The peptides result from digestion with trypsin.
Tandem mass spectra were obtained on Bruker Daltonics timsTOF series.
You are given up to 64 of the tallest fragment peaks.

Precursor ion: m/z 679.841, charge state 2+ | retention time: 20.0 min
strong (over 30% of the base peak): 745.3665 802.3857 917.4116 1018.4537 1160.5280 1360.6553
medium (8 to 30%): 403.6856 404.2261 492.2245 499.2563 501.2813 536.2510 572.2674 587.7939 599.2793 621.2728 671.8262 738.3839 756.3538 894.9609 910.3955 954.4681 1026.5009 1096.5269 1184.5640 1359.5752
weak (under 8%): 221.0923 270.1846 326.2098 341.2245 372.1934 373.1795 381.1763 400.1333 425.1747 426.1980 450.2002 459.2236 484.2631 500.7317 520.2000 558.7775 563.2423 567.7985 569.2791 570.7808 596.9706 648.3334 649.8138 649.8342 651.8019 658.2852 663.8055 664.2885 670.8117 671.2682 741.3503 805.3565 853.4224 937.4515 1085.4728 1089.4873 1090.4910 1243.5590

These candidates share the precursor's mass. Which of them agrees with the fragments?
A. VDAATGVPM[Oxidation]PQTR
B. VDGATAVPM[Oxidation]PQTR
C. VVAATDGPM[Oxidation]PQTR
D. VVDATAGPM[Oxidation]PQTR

C. How many b and y ions does each candidate match? 5 for A, 5 for B, 12 for C and 7 for D.

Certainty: high, 99%
Annotation: 270.1846 (b3); 341.2245 (b4); 373.1795 (y6++); 404.2261 (y3); 450.2002 (y8-H2O++); 500.7317 (y9-H2O++); 501.2813 (y4); 536.2510 (y10-H2O++); 572.2674 (y11-NH3++); 738.3839 (y7-CH4SO); 745.3665 (y6); 802.3857 (y7); 917.4116 (y8); 937.4515 (b10-H2O); 954.4681 (y9-CH4SO); 1018.4537 (y9); 1089.4873 (y10); 1090.4910 (y10 iso1); 1160.5280 (y11); 1184.5640 (b12)